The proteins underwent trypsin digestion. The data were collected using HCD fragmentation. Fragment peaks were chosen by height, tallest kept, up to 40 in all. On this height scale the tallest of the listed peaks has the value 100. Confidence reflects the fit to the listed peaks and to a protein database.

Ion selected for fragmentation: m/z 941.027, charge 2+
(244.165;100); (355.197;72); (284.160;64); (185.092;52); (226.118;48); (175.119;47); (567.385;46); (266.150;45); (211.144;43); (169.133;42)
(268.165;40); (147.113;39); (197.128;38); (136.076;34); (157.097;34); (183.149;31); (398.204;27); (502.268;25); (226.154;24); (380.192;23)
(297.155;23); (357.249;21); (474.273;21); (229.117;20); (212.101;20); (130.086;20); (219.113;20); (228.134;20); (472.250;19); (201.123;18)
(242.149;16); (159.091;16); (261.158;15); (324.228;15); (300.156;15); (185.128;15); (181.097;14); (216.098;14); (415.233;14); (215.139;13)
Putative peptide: SPVAFLQSSPQATPILPK
Probability correct: 90%
Calculated mass: 1880.0407 Da
Explained intensity: 77%
Cleavages seen: 8 of 17
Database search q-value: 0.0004
Observed mass: 1880.039 Da
Order not fixed by the main ion series: S1-P2, L6-T13, P14-I15
Fragment ions: 244.165 is y2; 355.197 is b4; 284.160 is b3; 185.092 is b2; 226.118 is PQ internal; 567.385 is y5; 266.150 is b3-18; 211.144 is PI internal; 169.133 is PV-28 internal; 268.165 is PVA internal; 147.113 is y1; 197.128 is PV internal; 157.097 is a2; 183.149 is PI-28 internal; 398.204 is PQAT internal; 502.268 is b5; 226.154 is y2-18; 297.155 is PQA internal; 357.249 is y3; 474.273 is a5; 130.086 is y1-17; 219.113 is AF internal; 242.149 is LQ internal; 261.158 is FL internal; 324.228 is PIL internal; 216.098 is QS internal; 415.233 is PVAF internal